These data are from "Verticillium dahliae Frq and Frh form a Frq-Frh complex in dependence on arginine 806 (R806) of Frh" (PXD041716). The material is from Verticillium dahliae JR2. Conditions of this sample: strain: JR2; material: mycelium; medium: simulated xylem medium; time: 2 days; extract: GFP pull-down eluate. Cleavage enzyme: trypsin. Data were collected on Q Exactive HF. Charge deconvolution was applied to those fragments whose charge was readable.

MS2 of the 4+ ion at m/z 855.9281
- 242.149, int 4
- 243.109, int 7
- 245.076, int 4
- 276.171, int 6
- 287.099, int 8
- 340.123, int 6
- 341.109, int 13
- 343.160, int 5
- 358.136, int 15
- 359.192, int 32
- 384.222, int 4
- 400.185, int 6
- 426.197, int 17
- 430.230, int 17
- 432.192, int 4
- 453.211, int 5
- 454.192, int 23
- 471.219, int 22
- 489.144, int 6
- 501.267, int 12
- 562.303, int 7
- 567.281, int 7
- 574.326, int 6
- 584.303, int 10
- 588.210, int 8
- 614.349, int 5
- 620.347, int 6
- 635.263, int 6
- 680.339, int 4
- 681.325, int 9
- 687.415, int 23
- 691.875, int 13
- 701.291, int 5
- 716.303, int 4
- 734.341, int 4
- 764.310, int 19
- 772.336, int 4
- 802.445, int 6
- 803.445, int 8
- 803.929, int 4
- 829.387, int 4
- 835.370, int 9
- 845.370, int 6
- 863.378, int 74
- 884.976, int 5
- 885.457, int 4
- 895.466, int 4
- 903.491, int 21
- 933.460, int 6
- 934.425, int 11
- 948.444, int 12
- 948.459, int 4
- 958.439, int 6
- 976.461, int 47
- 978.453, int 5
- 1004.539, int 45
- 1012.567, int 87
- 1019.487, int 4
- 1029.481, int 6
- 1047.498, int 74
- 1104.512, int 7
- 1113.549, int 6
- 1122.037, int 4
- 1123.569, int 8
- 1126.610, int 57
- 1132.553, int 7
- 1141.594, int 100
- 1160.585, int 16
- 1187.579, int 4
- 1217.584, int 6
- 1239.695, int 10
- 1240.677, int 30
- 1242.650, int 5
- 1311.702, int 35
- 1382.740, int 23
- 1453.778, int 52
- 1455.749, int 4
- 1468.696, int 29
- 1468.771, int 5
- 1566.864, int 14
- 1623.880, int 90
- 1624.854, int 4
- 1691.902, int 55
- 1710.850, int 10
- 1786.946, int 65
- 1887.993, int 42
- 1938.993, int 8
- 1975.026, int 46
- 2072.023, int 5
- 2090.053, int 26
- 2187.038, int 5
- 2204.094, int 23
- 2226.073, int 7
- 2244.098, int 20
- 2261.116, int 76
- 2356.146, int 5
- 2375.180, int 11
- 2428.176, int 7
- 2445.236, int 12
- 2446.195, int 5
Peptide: FKDEDEVIALGNDSTYGLAAAVHTTDLNTAIR
Match probability: 99%
Formula: C148H234N40O53 | Precursor error: -0.4 ppm | Intensity explained: 61% | Source protein: Aldehyde dehydrogenase (BJF96_g7982, A0A2J8BVM0) | Protein's organism: Verticillium dahliae | Precursor neutral mass: 3419.683 Da
Ions assigned: ALG internal at 242.149 | DE internal at 245.076 | b2 at 276.171 | GND internal at 287.099 | DLN internal at 343.160 | LGND internal at 400.185 | b7^2 at 432.192 | DEDE internal at 489.144 | y10-H2O^2 at 562.303 | y5 at 574.326 | b5 at 635.263 | y6 at 687.415 | y13^2 at 691.875 | b6 at 764.310 | y7 at 802.445 | y16-H2O^2 at 803.445 | y16-NH3^2 at 803.929 | b7-H2O at 845.370 | b7 at 863.378 | y17-H2O^2 at 884.976 | y17-NH3^2 at 885.457 | y8 at 903.491 | b8 at 976.461 | y9 at 1004.539 | b9-H2O at 1029.481 | b9 at 1047.498 | y10 at 1141.594 | b10 at 1160.585 | y12 at 1311.702 | y13 at 1382.740 | y14 at 1453.778 | y15 at 1566.864 | y16 at 1623.880 | parent^2 at 1710.850 | y17 at 1786.946 | y18 at 1887.993 | y19 at 1975.026 | y20 at 2090.053 | y21 at 2204.094 | y22-NH3 at 2244.098 | y22 at 2261.116 | y24 at 2445.236